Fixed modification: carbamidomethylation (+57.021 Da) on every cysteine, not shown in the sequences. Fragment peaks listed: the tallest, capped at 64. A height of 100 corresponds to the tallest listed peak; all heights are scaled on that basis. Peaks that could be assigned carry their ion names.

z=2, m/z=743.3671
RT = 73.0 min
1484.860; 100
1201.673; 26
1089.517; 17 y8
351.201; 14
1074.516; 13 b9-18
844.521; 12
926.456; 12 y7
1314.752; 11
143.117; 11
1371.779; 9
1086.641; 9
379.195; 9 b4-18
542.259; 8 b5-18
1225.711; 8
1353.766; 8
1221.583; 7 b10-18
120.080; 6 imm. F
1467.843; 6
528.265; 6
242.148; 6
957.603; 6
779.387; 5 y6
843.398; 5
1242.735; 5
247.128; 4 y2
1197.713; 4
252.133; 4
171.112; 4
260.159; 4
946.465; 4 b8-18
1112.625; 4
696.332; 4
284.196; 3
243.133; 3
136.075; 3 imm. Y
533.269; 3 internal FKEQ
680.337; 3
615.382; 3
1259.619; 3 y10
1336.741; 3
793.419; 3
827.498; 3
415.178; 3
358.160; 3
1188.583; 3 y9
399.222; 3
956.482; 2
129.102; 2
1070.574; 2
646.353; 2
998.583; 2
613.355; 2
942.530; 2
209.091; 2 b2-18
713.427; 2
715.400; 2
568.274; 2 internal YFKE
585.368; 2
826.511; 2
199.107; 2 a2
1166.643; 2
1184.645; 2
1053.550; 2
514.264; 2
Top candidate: EPAVYFKEQFLD (99%)
Modifications: none | Elemental formula: C71H100N14O21 | Theoretical neutral mass: 1484.7187 Da | Precursor error: +0.6 ppm | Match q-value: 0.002 | Protein match: Calreticulin (CALR, P27797) | Order not shown by the fragments: E1-P2, K7-F10, L11-D12

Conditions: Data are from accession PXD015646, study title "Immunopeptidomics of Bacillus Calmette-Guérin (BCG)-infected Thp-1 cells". Experimental condition: organism: Homo sapiens infected with Mycobacterium bovis BCG; strain: THP-1; material: macrophage-like cells (PMA-differentiated); treatment: infection with BCG-GFP; extract: HLA class I-bound peptides (W6/32 immunoprecipitation); fraction: pooled odd HPLC fractions. Peptides analyzed as is, no protease digest. Run on Orbitrap Fusion Lumos.